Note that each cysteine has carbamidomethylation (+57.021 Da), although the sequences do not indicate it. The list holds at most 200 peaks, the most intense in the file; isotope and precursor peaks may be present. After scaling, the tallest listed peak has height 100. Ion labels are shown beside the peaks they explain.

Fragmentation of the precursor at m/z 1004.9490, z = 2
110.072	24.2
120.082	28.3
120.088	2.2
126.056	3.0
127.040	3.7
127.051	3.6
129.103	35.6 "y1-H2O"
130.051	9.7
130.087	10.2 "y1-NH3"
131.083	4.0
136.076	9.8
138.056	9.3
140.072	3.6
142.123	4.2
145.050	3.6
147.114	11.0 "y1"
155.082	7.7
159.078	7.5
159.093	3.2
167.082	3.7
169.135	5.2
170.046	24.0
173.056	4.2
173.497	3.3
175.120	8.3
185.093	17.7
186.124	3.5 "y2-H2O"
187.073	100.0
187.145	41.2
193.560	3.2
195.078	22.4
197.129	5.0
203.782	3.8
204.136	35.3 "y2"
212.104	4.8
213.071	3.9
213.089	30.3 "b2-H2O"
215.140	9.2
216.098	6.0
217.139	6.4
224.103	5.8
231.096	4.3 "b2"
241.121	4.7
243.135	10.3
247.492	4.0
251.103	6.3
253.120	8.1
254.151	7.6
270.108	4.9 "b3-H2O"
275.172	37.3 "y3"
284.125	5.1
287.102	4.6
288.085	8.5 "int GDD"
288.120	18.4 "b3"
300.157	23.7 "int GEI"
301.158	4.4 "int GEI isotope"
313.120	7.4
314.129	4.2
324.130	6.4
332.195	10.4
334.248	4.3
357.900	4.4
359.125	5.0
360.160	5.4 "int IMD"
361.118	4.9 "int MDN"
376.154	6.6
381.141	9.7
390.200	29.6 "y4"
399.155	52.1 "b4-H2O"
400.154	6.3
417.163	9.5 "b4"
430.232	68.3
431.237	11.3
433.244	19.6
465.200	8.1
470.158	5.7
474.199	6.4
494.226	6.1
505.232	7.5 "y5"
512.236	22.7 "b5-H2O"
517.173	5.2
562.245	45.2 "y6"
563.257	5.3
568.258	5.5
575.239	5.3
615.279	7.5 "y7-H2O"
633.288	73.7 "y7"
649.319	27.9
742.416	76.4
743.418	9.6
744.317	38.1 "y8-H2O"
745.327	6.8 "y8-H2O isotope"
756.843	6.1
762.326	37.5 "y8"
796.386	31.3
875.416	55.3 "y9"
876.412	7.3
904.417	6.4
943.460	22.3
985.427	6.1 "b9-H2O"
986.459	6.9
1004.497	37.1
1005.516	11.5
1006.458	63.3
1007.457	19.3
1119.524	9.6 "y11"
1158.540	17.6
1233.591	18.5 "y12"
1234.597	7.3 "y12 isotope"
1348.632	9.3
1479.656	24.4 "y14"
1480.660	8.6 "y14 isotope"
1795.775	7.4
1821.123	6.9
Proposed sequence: ETGEIMDNLMLEAGDDAGK - secure, 99%
Elemental formula: C81H133N21O34S2
Calculated monoisotopic mass: 2007.8765 Da
Bonds covered: 15 of 18
From protein: ADP-ribose pyrophosphatase, mitochondrial (NUDT9, Q9BW91)
Species: Homo sapiens
Order not shown by the fragments: E1-T2, M6-D7, L9-M10

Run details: Species of origin: Homo sapiens. Ions fragmented via HCD.